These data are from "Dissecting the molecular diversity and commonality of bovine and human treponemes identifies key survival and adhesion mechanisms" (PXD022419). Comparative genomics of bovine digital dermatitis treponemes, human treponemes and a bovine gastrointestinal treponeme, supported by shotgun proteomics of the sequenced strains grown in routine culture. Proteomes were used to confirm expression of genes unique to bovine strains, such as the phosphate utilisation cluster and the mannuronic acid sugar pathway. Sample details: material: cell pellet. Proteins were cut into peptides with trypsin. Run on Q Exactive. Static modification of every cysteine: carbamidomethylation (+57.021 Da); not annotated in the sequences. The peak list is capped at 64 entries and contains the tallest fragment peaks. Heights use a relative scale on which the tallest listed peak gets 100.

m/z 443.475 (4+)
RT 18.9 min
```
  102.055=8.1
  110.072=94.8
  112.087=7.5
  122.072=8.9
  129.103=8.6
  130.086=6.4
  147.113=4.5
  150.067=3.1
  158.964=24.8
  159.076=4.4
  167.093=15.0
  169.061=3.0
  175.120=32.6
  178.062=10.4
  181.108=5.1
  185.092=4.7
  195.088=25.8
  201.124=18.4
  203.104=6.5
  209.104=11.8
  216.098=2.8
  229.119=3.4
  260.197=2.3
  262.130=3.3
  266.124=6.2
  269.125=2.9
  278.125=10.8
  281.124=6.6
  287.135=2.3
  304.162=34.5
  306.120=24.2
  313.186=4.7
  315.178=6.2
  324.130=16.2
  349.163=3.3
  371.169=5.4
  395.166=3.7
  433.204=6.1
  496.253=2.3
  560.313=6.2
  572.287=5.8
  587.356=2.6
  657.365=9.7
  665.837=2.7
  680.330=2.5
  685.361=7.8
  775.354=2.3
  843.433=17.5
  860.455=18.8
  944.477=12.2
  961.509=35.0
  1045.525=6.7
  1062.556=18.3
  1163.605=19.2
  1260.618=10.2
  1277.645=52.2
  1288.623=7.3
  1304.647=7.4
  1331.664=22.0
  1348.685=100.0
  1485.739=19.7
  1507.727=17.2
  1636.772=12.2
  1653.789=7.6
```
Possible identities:
1. VEGHANTTTGTLREER | firm
Chemical formula: C71H119N25O28 | Calculated mass: 1769.8656 Da | Matched intensity: 79% | Backbone bonds with an ion: 11 of 15 | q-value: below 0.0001 | Observed mass: 1769.871 Da | Residues whose order the peaks leave open: V1-E2, G10-R13
Peak labels: 175.120 y1+ | 304.162 y2+ | 433.204 y3+ | 860.455 y7+ | 961.509 y8+ | 1062.556 y9+ | 1163.605 y10+ | 1277.645 y11+ | 1348.685 y12+ | 1485.739 y13+ | 229.119 b2+ | 287.135 y2-NH3+ | 572.287 y4-NH3+ | 685.361 y5-NH3+ | 843.433 y7-NH3+ | 944.477 y8-NH3+ | 1045.525 y9-NH3+ | 1260.618 y11-NH3+ | 1331.664 y12-NH3+ | 665.837 y12-H2O++ | 1653.789 y15-H2O+ | 201.124 a2+ | 159.076 int TG | 167.093 int GH-CO | 181.108 int HA-CO | 185.092 int TT-H2O | 195.088 int GH | 203.104 int TT | 209.104 int HA | 216.098 int NT | 266.124 int GHA | 306.120 int EGH-H2O | 324.130 int EGH | 395.166 int EGHA | 102.055 E immonium | 110.072 H immonium | 112.087 R-NH3 immonium